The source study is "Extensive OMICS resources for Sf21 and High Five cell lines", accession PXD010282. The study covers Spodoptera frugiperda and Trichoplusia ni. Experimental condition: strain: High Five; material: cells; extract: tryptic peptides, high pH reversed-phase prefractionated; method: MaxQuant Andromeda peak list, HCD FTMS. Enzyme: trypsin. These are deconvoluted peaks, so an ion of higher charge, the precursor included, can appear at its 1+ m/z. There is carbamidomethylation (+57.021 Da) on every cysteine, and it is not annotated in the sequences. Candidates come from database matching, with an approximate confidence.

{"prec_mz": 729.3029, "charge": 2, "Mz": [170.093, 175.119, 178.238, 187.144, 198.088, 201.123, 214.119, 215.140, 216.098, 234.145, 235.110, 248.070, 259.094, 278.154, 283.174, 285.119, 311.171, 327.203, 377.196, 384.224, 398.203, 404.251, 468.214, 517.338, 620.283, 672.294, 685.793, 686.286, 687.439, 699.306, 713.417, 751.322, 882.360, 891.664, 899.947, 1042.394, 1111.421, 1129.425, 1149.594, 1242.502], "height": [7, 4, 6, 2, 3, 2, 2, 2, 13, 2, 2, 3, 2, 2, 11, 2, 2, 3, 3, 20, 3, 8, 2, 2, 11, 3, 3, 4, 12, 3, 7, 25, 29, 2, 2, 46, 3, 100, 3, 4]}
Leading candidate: GGTLSCMMNEMAR (confidence 99%)
Modifications: only the fixed ones | Chemical formula: C55H96N18O20S4 | Precursor mass error: -1.3 ppm | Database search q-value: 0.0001 | From protein: Protein enabled (LOC113505047, A0A7E5WRE6) | Neutral mass: 1456.591 Da | Order not fixed by the main ion series: G1-T3, N9-E10, M11-A12
Annotation: 175.12 -> y1 | 377.20 -> y3 | 620.28 -> y5 | 751.32 -> y6 | 882.36 -> y7 | 1042.39 -> y8 | 1129.43 -> y9 | 1242.50 -> y10 | 216.10 -> b3 | 1111.42 -> y9-H2O | 198.09 -> b3-H2O | 311.17 -> b4-H2O | 398.20 -> b5-H2O | 187.14 -> internal-TL-CO | 201.12 -> internal-LS | 215.14 -> internal-TL | 248.07 -> internal-SC